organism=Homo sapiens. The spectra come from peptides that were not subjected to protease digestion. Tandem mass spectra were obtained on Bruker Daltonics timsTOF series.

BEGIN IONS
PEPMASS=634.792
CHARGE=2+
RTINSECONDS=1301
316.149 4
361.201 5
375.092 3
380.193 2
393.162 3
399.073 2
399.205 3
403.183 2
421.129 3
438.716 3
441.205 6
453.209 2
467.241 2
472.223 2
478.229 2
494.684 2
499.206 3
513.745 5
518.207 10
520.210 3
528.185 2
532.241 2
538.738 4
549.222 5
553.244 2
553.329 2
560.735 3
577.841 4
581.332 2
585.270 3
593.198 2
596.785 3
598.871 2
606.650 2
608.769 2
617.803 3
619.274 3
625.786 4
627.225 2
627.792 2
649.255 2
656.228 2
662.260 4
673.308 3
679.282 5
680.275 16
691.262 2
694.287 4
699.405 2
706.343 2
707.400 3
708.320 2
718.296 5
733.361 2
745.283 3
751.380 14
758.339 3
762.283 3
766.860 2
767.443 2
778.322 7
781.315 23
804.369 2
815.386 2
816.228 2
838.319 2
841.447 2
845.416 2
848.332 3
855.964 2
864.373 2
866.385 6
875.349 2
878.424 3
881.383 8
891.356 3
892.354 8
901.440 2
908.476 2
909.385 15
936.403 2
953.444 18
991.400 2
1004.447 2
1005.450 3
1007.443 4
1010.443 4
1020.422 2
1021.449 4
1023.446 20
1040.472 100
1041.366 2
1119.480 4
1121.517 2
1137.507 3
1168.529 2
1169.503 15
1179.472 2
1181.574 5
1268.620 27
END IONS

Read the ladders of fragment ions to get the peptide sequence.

Precursor at m/z 634.792 and 2+, hence neutral mass 1267.569 Da.

y ladder as read from the C-terminus, with water plus a proton (19.018) as the base:
y(n) 361.201: +342.183 = maybe R + W; order not shown
y(n) 751.380: +390.179 = residues not identified by this step
y(n) 953.444: +202.064 = maybe A + M, or C + V, or D + S; order not shown
y(n) 1040.472: +87.028 = S
y(n) 1169.503: +129.031 = E
Subtracting the last y ion from MH+: 99.07 = V

b ladder (N-terminus first), start = proton (1.007):
b(n) 316.149: +315.142 = maybe E + W; order not shown
b(n) 403.183: +87.034 = S
b(n) 518.207: +115.024 = D
b(n) 649.255: +131.048 = M
b(n) 1137.507: +488.252 = residues not identified by this step
From the last b ion to the whole peptide (MH+ - H2O): 113.06 = L/I

The complement of y 361.201 lies 259.13 from b 649.255: maybe C + R, or K + M; order not shown
The complement of y 361.201 lies 229.12 from b 1137.507: maybe K + T, or Q + T; order not shown

These steps get as far as VESSDM<gap 259.13><gap 229.12>L, leaving the gaps open. I and L are not distinguished.

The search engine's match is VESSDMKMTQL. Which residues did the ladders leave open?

- KM: calculated 259.135, observed 259.13
- TQ: calculated 229.106, observed 229.12
Its calculated mass is 1267.579 Da, and the precursor gives 1267.569.

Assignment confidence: 99%
Ions assigned: b3 at 316.149; y3 at 361.201; b4 at 403.183; b5 at 518.207; b10-NH3++ at 560.735; y10++ at 585.270; prec-H2O++ at 625.786; b6 at 649.255; y6-H2O at 733.361; y6 at 751.380; y7 at 866.385; b8-NH3 at 891.356; y8-NH3 at 936.403; y8 at 953.444; b9-H2O at 991.400; y9-NH3 at 1023.446; y9 at 1040.472; b10-H2O at 1119.480; b10 at 1137.507; y10 at 1169.503